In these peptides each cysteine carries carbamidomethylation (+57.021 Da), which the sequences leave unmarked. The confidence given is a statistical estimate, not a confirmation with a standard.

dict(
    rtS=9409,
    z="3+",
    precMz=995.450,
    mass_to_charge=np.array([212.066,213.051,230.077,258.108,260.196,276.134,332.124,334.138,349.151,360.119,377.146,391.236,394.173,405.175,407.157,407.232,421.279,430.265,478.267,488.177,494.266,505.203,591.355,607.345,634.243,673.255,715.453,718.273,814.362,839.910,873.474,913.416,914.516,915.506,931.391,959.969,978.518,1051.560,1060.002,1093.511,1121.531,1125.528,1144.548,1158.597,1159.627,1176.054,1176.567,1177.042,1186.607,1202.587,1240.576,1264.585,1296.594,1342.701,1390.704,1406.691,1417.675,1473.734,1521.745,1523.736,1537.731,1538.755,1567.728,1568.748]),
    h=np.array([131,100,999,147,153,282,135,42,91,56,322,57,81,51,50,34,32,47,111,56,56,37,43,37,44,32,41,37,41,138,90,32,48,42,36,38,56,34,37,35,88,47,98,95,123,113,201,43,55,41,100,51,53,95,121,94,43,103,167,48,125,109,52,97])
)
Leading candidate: DNFQETMEAM[Oxidation]HIMGFSHEEILSMLK (0.55); or DNFQETMEAMHIMGFSHEEILSM[Oxidation]LK (0.30); or DNFQETMEAMHIM[Oxidation]GFSHEEILSMLK (0.10)
Species: Mus musculus
Precursor neutral mass: 2983.328 Da
Fragment ions (top candidate):
  212.066 b2-H2O
  213.051 b2-NH3
  230.077 b2
  258.108 int. QE
  260.196 y2
  276.134 int. FQ
  349.151 a3
  360.119 b3-NH3
  377.146 b3
  391.236 y3
  405.175 int. FQE
  478.267 y4
  488.177 b4-NH3
  505.203 b4
  591.355 y5
  634.243 b5
  718.273 b6-NH3
  959.969 y16++
  1060.002 y18++
  1125.528 y19++
  1176.054 y20++
  1186.607 y10
  1240.576 y21++
  1390.704 y12
  1521.745 y13

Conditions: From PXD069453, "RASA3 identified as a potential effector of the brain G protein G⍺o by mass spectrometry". This one is from Mus musculus. The sample: material: whole brain lysate immunoprecipitate; treatment: anti-Gαo IP, GTPγS; dose: 100 µM nucleotide; extract: gel plug in-gel tryptic digest. The protease here was trypsin. The experiment used Q Exactive Plus as its mass spectrometer.